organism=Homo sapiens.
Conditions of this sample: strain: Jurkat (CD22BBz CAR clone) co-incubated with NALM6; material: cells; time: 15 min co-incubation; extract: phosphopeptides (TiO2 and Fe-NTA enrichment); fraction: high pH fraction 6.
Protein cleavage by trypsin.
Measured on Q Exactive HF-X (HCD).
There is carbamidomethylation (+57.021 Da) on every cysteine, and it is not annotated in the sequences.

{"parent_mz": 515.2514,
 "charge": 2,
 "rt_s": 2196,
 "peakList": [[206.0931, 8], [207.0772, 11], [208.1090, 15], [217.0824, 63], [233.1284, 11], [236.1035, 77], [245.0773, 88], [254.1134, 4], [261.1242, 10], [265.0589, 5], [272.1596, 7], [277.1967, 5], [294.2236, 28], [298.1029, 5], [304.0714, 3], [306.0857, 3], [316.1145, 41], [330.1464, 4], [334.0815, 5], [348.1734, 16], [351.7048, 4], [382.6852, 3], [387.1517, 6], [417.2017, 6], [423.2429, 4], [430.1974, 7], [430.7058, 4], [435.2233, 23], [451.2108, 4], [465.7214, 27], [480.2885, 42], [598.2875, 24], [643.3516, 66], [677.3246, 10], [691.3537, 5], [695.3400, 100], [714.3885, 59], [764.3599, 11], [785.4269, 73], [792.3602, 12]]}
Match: DEAAYGELR[Label:13C(6)]
Confidence: confident
Modified residues: a heavy SILAC label on R9
Chemical formula: C37[13C]6H66N12O17
Precursor error: +1.2 ppm
Share of listed intensity explained: 53%
Cleavages seen: 5 of 8
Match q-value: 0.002
Source protein: Proteasome activator complex subunit 2 (PSME2, Q9UL46)
Location: 195-203
Protein's organism: Homo sapiens
Measured neutral mass: 1028.488 Da
Order not fixed by the main ion series: D1-E2, G6-E7, L8-R9
Peak identities:
| m/z | ion |
|---|---|
| 294.22 | y2 |
| 480.29 | y4 |
| 643.35 | y5 |
| 714.39 | y6 |
| 785.43 | y7 |
| 245.08 | b2 |
| 316.11 | b3 |
| 387.15 | b4 |
| 277.20 | y2-NH3 |
| 298.10 | b3-H2O |
| 217.08 | a2 |